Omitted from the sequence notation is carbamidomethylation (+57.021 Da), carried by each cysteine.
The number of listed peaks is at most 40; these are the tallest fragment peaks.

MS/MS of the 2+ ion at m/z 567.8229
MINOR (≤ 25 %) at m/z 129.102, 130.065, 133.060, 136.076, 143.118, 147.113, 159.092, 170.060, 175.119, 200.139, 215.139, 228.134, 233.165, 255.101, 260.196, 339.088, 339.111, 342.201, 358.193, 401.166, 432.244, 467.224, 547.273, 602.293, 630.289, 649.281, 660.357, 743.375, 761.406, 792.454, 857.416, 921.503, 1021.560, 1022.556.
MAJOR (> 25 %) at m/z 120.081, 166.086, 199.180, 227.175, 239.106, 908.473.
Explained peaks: 147.113 = y1, 260.196 = y2, 432.244 = y4, 547.273 = y5, 660.357 = y6, 761.406 = y7, 908.473 = y8, 1021.560 = y9, 227.175 = b2, 129.102 = y1-H2O, 358.193 = y3-NH3, 199.180 = a2, 215.139 = TL internal, 401.166 = LDGD internal, 120.081 = F immonium
Top candidate: ILFTLDGDIK (confidence 0.99)
Mods: none
Calculated mass: 1133.6332 Da
Bond coverage: 8 of 9
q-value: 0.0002
Cleavage: one end was not made by the enzyme

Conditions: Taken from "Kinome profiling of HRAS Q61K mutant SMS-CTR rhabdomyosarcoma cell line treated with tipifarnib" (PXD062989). The sample is from Homo sapiens. Peptides were generated by digestion with trypsin. Spectra from Q Exactive HF, fragmentation method HCD.